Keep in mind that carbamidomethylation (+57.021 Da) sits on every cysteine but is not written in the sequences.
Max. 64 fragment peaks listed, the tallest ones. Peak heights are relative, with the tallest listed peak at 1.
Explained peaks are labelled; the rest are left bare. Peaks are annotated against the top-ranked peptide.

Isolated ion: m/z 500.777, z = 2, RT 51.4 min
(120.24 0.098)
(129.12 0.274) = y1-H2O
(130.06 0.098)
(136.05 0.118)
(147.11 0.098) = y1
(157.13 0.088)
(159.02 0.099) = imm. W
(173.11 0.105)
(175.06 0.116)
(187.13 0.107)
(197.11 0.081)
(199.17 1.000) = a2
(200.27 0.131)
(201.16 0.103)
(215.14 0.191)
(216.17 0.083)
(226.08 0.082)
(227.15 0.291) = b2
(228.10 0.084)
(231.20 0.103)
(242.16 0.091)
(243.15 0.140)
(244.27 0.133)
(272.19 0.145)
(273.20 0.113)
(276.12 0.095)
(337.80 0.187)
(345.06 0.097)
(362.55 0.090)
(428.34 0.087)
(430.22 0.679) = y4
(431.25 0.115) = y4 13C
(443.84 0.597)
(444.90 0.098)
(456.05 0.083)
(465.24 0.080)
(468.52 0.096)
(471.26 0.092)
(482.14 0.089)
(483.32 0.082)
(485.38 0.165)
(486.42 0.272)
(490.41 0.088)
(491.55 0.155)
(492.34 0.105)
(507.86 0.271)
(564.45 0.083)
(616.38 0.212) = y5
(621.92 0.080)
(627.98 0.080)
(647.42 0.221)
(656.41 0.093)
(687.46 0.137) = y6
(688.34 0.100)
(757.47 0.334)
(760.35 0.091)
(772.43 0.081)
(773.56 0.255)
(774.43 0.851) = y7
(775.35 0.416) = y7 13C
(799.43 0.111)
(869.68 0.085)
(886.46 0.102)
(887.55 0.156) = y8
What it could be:
  LLSAWPADK (confidence 99%)
Mods: none
Chemical formula: C47H73N11O13
Matched intensity: 39%
Bond coverage: 6 of 8
Measured neutral mass: 999.539 Da
Order taken from the database: P6-D8

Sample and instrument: Peptides were generated by digestion with trypsin. Instrument = Orbitrap Fusion; fragmentation = HCD. Fragments were measured at unit resolution, so match them within 0.5 m/z.